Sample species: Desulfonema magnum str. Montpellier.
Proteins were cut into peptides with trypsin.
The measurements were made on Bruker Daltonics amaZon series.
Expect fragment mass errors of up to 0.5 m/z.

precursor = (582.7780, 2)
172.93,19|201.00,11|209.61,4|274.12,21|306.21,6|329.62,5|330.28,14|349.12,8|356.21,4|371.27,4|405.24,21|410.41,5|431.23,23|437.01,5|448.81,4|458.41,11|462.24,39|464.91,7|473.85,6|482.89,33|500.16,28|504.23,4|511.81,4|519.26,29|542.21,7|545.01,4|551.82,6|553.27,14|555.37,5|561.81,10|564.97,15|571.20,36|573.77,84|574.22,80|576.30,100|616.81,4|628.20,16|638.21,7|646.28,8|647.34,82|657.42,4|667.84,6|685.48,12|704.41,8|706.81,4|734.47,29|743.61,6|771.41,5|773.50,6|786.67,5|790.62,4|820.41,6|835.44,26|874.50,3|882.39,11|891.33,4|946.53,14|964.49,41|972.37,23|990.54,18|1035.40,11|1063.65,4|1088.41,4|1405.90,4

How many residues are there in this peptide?
It contains 12 residues.

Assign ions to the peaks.
y2: 274.12
y3: 405.24
y4: 462.24
y5: 519.26
y6: 576.30
y7: 647.34
y8: 734.47
y9: 835.44
y10: 964.49
y10 2+: 482.89
y11: 1063.65
b2: 201.00
b3: 330.28
b4: 431.23
b7: 646.28
b10: 891.33
b11: 990.54
y10-H2O: 946.53
y10-H2O 2+: 473.85
b5-H2O: 500.16
b6-H2O: 571.20
b11-H2O: 972.37
precursor-H2O 2+: 573.77

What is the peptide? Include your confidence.
TVETSAGGGMVR (confidence 0.99)

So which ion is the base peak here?
m/z 576.30: y6, the last 6 residues (GGGMVR), charge 1+.

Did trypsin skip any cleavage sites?
No site was missed.

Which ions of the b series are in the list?
b2, b3, b4, b7, b10 and b11.

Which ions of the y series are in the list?
y2, y3, y4, y5, y6, y7, y8, y9, y10 and y11.